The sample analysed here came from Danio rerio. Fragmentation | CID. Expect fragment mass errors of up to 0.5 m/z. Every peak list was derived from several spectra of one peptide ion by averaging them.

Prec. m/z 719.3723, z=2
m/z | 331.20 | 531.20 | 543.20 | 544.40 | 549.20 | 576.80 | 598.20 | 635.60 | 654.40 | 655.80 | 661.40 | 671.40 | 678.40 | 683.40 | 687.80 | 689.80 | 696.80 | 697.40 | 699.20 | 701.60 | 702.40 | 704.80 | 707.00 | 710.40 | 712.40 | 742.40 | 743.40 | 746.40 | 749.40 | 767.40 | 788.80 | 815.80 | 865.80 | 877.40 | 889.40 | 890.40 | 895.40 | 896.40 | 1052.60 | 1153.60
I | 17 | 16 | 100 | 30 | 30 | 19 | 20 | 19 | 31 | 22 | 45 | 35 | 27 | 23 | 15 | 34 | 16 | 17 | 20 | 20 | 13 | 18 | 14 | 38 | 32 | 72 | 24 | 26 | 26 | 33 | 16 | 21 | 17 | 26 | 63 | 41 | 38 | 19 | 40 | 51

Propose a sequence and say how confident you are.
AGGVTYFAQPDALK
How sure: 0.99

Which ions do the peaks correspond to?
331.20 -> y3, 543.20 -> y5, 671.40 -> y6, 742.40 -> y7, 889.40 -> y8, 1052.60 -> y9, 1153.60 -> y10, 655.80 -> y12^2+, 549.20 -> b6, 767.40 -> b8, 895.40 -> b9, 531.20 -> b6-18, 678.40 -> b7-18, 749.40 -> b8-18, 877.40 -> b9-18, 710.40 -> p-18^2+, 743.40 -> y7 M+1, 890.40 -> y8 M+1, 896.40 -> b9 M+1

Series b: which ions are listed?
b6, b8 and b9.

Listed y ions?
y3, y5, y6, y7, y8, y9, y10 and y12.